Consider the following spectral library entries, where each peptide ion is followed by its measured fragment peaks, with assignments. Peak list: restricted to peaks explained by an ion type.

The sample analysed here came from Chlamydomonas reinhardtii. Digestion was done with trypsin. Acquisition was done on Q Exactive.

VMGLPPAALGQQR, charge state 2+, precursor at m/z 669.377
203.122 32 a2
288.139 52 b3
420.740 35 y8^2+
507.289 52 PPAALG internal
666.362 38 b7
672.376 53 y6
743.412 88 y7
840.468 379 y8
937.522 999 y9
1107.620 57 y11
Estimated probability: 0.99

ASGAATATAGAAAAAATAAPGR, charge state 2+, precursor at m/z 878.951
358.175 324 b5
400.238 411 y4
441.203 692 b6-H2O
512.246 454 b7-H2O
530.258 809 b7
572.312 812 y6
631.303 488 b8
643.355 551 y7
684.329 688 b9-H2O
714.395 244 y8
741.348 150 b10-H2O
785.421 809 y9
856.454 999 y10
869.946 708 p-H2O^2+
927.491 137 y11
928.498 157 y11 M+1
1043.499 210 b14
1055.548 748 y13
1126.604 815 y14
1227.654 555 y15
1298.660 157 y16
1399.724 157 y17
Estimated probability: 0.99